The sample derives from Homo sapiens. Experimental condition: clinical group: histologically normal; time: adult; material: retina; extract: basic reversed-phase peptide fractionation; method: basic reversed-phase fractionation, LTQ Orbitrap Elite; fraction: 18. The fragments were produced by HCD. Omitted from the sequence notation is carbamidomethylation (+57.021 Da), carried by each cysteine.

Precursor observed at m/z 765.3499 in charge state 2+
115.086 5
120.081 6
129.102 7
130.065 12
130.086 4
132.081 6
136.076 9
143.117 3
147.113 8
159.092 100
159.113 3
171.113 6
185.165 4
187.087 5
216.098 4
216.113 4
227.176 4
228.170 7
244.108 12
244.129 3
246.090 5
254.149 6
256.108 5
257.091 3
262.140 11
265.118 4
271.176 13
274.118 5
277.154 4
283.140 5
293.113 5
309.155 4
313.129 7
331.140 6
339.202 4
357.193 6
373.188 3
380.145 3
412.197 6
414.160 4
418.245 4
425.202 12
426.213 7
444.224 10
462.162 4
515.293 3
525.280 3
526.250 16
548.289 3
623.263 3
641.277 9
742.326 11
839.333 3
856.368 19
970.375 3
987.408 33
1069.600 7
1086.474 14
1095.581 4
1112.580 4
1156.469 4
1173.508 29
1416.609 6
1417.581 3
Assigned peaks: 147.113 (y1 +K); 262.140 (y2 +D); 425.202 (y3 +Y); 526.250 (y4 +T); 641.277 (y5 +D); 742.326 (y6 +T); 856.368 (y7 +N); 987.408 (y8 +M); 1086.474 (y9 +V); 1173.508 (y10 +S); 1416.609 (y12 +GW); 171.113 (b2 +LG); 357.193 (b3 +W); 444.224 (b4 +S); 129.102 (y1-H2O); 130.086 (y1-NH3); 244.129 (y2-H2O); 623.263 (y5-H2O); 839.333 (y7-NH3); 970.375 (y8-NH3); 426.213 (b4-H2O); 525.280 (b5-H2O); 143.117 (a2); 216.098 (internal NT); 216.113 (internal GW-CO); 244.108 (internal GW); 246.090 (internal MN); 256.108 (internal WS-H2O); 265.118 (internal TY); 274.118 (internal WS); 313.129 (internal GWS-H2O); 331.140 (internal GWS); 373.188 (internal WSV); 380.145 (internal DTY); 462.162 (internal MNTD); 136.076 (immonium Y); 159.092 (immonium W)
Leading candidate: LGWSVMNTDTYDK
ID confidence: 99%
Mods: none
Calculated mass: 1528.6868 Da
Cleavages seen: 12 of 12
Source protein: Rod cGMP-specific 3',5'-cyclic phosphodiesterase subunit beta (PDE6B, P35913)
Location: 425-437
Protein's organism: Homo sapiens
Precursor neutral mass: 1528.685 Da
Residues whose order the peaks leave open: none